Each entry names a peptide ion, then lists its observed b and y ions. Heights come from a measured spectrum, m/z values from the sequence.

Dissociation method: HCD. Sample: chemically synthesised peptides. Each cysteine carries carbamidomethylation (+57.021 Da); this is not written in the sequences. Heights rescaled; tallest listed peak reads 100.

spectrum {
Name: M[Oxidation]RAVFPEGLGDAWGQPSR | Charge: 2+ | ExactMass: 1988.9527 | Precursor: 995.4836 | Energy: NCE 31
mz	Abund %	Annotation
175.1190	24	y1
304.1438	4	b2
359.2037	15	y3
544.2838	7	y5
621.3177	5	b5
685.3284	9	y13(2+)
730.3631	7	y6
801.4002	100	y7
847.4131	5	b7
904.4346	4	b8
916.4272	3	y8
921.9659	14	y17(2+)
973.4486	10	y9
1086.5327	3	y10
1143.5542	31	y11
1189.5670	16	b11
1272.5967	5	y12
1369.6495	38	y13
1516.7179	15	y14
1615.7864	6	y15
1631.7634	5	b15
1686.8235	11	y16
}

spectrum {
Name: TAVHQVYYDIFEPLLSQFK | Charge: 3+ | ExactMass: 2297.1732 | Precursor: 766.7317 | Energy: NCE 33
mz	Abund %	Annotation
147.1128	11	y1
173.0921	5	b2
294.1812	15	y2
409.2194	8	b4
416.7500	50	y7(2+)
422.2398	9	y3
509.2718	26	y4
537.2780	26	b5
539.2536	16	b9(2+)
622.3559	27	y5
636.3464	38	b6
735.4399	19	y6
799.4097	26	b7
832.4927	100	y7
961.5353	15	y8
1077.5000	71	b9
1108.6038	16	y9
1190.5841	29	b10
}

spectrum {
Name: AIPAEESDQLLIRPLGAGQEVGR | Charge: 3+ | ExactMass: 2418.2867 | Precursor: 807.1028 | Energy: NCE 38
mz	Abund %	Annotation
175.1190	77	y1
185.1284	30	b2
232.1404	14	y2
282.1812	15	b3
331.2088	48	y3
353.2183	12	b4
570.3176	21	y11(2+)
626.8597	19	y12(2+)
683.4017	23	y13(2+)
739.9437	34	y14(2+)
773.3900	19	y8
803.9730	100	y15(2+)
861.4865	19	y16(2+)
905.0025	83	y17(2+)
969.5238	42	y18(2+)
983.5269	71	y10
1034.0450	61	y19(2+)
1069.5636	60	y20(2+)
1118.0901	38	y21(2+)
}

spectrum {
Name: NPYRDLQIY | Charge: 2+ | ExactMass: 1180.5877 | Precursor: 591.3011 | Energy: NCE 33
mz	Abund %	Annotation
182.0812	100	y1
212.1030	7	b2
295.1652	23	y2
323.6508	4	b5(2+)
375.1663	4	b3
380.1928	12	b6(2+)
444.2221	8	b7(2+)
531.2674	10	b4
}

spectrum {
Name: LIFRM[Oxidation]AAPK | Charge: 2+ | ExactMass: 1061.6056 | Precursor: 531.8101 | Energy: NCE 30
mz	Abund %	Annotation
147.1128	51	y1
227.1754	9	b2
244.1656	100	y2
315.2027	6	y3
374.7124	5	b6(2+)
410.2309	2	b7(2+)
418.7260	8	y7(2+)
458.7573	2	b8(2+)
475.2680	7	y8(2+)
530.3449	2	b4
748.4174	10	b6
819.4545	98	b7
836.4447	14	y7
}

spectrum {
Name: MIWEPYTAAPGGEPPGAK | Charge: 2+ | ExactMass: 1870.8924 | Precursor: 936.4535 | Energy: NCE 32
mz	Abund %	Annotation
147.1128	1	y1
245.1318	17	b2
275.1714	2	y3
372.2242	9	y4
405.2112	2	y9(2+)
431.2112	20	b3
440.7298	1	y10(2+)
469.2769	100	y5
476.2484	4	y11(2+)
560.2537	17	b4
598.3195	2	y6
655.3409	3	y7
656.8303	6	y14(2+)
657.3065	1	b5
712.3624	5	y8
809.4152	87	y9
820.3698	1	b6
880.4523	23	y10
921.4175	1	b7
951.4894	14	y11
992.4546	1	b8
1052.5371	14	y12
1063.4917	1	b9
1215.6005	6	y13
1312.6532	57	y14
1441.6958	4	y15
1627.7751	2	y16
}

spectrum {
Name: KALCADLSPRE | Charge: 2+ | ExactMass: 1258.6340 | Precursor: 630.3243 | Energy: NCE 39
mz	Abund %	Annotation
148.0604	3	y1
200.1394	18	b2
304.1616	3	y2
313.2234	14	b3
401.2143	25	y3
473.2541	2	b4
474.2162	2	y8(2+)
488.2463	25	y4
544.2912	2	b5
556.7977	1	b10(2+)
601.3304	100	y5
659.3181	6	b6
716.3574	29	y6
772.4022	2	b7
787.3945	44	y7
859.4342	1	b8
947.4251	62	y8
1060.5092	45	y9
1131.5463	45	y10
}

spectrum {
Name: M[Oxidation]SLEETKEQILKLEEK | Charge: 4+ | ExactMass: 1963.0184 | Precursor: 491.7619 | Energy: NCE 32
mz	Abund %	Annotation
147.1128	90	y1
235.0747	22	b2
259.6447	6	y4(2+)
276.1554	72	y2
323.6921	11	y5(2+)
348.1588	22	b3
380.2342	29	y6(2+)
405.1980	25	y3
419.9186	8	y10(3+)
436.7762	13	y7(2+)
453.6012	77	y11(3+)
496.6154	23	y12(3+)
500.8055	18	y8(2+)
518.2820	97	y4
539.6296	71	y13(3+)
565.3268	52	y9(2+)
577.3243	45	y14(3+)
606.3349	16	y15(3+)
629.3743	47	y10(2+)
646.3770	100	y5
679.8981	55	y11(2+)
744.4194	57	y12(2+)
759.4611	56	y6
808.9407	86	y13(2+)
872.5452	15	y7
1000.6037	15	y8
1092.4878	6	b9
1129.6464	11	y9
}

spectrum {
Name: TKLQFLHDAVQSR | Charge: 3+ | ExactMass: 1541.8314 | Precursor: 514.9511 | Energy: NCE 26
mz	Abund %	Annotation
175.1190	3	y1
230.1499	20	b2
390.2096	5	y3
406.7041	10	y7(2+)
434.7556	6	b7(2+)
471.2926	15	b4
489.2780	5	y4
492.2691	10	b8(2+)
527.7877	3	b9(2+)
536.7803	13	y9(2+)
560.3151	10	y5
600.8096	16	y10(2+)
657.3517	100	y11(2+)
675.3420	20	y6
721.3992	4	y12(2+)
731.4450	3	b6
812.4009	11	y7
925.4850	3	y8
1072.5535	3	y9
}

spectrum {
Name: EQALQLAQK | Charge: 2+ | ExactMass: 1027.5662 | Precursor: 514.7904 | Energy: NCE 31
mz	Abund %	Annotation
147.1128	20	y1
258.1085	19	b2
275.1714	22	y2
294.1792	1	y5(2+)
329.1456	10	b3
346.2085	46	y3
350.7213	4	y6(2+)
386.2398	1	y7(2+)
450.2691	1	y8(2+)
459.2926	61	y4
587.3511	62	y5
700.4352	51	y6
771.4723	100	y7
}

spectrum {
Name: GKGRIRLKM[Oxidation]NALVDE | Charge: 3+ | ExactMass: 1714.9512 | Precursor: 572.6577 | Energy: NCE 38
mz	Abund %	Annotation
148.0604	74	y1
186.1237	3	b2
263.0874	99	y2
334.7194	1	b6(2+)
362.1558	4	y3
399.2463	5	b4
455.3089	5	b8(2+)
528.8266	5	b9(2+)
585.8480	20	b10(2+)
621.3666	62	b11(2+)
668.4315	2	b6
677.9086	100	b12(2+)
727.4428	24	b13(2+)
784.9563	14	b14(2+)
}

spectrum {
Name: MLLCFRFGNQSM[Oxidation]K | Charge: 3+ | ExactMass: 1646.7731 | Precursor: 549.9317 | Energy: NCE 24
mz	Abund %	Annotation
147.1128	1	y1
245.1318	19	b2
358.2159	2	b3
381.1802	1	y3
411.2117	1	b6(2+)
492.2400	1	y8(2+)
513.2566	1	b8(2+)
565.7742	9	y9(2+)
645.7896	25	y10(2+)
702.3315	100	y11(2+)
758.8736	32	y12(2+)
827.3716	1	y7
}

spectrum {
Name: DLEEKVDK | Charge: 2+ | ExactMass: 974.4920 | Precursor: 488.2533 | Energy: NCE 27
mz	Abund %	Annotation
147.1128	16	y1
229.1183	43	b2
262.1397	12	y2
309.6765	1	y5(2+)
358.1609	10	b3
361.2082	8	y3
374.1978	14	y6(2+)
430.7398	41	y7(2+)
487.2035	4	b4
489.3031	13	y4
615.2985	2	b5
618.3457	34	y5
714.3668	8	b6
747.3883	100	y6
829.3938	16	b7
860.4724	1	y7
}

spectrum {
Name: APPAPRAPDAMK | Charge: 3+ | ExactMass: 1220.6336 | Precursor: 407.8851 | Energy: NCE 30
mz	Abund %	Annotation
147.1128	25	y1
169.0972	24	b2
266.1499	1	b3
278.1533	7	y2
349.1904	15	y3
437.2325	4	b9(2+)
443.2342	13	y8(2+)
478.7527	7	y9(2+)
527.2791	100	y10(2+)
561.2701	2	y5
575.8055	6	y11(2+)
632.3073	2	y6
873.4577	3	b9
885.4611	18	y8
956.4982	3	y9
1053.5510	1	y10
}